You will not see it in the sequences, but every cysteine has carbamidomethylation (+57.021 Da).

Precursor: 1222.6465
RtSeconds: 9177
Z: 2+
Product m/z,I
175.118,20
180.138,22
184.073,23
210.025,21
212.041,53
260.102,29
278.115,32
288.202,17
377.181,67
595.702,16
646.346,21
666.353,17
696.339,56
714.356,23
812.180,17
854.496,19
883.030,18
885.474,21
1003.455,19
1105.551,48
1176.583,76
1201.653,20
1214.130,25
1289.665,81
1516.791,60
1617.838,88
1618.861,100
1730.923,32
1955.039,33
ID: (carb)-SFVISHLTNILASTAAETQELR, 85%
Formula: C106H174N30O36 | Theoretical neutral mass: 2443.2707 Da | Mass error: +3.2 ppm | Cleavages seen: 11 of 21 | Measured neutral mass: 2443.278 Da
Assignments:
y1: 175.118
y2: 288.202
y5: 646.346
y10: 1105.551
y11: 1176.583
y12: 1289.665
y14: 1516.791
y15: 1617.838
y16: 1730.923
b2: 278.115
b3: 377.181
b6: 714.356
b2-H2O: 260.102
b6-H2O: 696.339
precursor-NH3²⁺: 1214.130

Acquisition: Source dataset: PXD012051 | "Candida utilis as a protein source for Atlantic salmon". Derived from Salmo salar. Conditions of this sample: material: blood plasma. The peptides result from digestion with trypsin. Spectra from Q Exactive.